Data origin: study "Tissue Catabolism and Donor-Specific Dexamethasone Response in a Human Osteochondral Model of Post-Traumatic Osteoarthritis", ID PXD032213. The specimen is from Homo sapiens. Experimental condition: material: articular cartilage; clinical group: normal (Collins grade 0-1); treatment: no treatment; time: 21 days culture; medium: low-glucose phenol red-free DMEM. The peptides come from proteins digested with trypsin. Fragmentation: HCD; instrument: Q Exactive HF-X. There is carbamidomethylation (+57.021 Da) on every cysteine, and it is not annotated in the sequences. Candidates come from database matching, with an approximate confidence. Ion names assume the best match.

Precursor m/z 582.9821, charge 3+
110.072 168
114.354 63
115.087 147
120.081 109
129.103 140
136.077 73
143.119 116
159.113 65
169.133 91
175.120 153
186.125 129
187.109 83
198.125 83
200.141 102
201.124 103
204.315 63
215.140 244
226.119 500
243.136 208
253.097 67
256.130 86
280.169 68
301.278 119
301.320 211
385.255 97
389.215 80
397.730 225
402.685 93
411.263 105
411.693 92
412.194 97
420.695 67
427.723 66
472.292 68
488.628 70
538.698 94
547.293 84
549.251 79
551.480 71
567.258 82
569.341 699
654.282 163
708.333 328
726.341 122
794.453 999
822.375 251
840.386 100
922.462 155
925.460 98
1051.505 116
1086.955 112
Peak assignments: [(175.120, "y(1)+ +R"), (385.255, "y(3)+ +PL"), (472.292, "y(4)+ +S"), (569.341, "y(5)+ +P"), (794.453, "y(7)+ +PQ"), (397.730, "y(7)++"), (253.097, "b(2)+ +HD"), (567.258, "b(5)+ +NSL"), (654.282, "b(6)+ +S"), (840.386, "b(8)+ +VS"), (420.695, "b(8)++"), (389.215, "y(7)-NH3++"), (549.251, "b(5)-H2O+"), (822.375, "b(8)-H2O+"), (411.693, "b(8)-H2O++"), (159.113, "internal SV-CO"), (187.109, "internal SV"), (198.125, "internal PQ-CO"), (201.124, "internal SL"), (226.119, "internal PQ"), (110.072, "immonium H"), (412.194, "b(8)-H2O++ isotope")]
Ranked matches: {"HDNSLSVSIPQPSPLR": "confident, 99%"}
Calculated monoisotopic mass: 1745.9060 Da
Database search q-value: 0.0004
Protein match: Aggrecan core protein (ACAN, P16112)
Protein positions: 25-40
Observed mass: 1745.924 Da
Order taken from the database: H1-D2, N3-L5, V7-S8, P10-Q11, P14-L15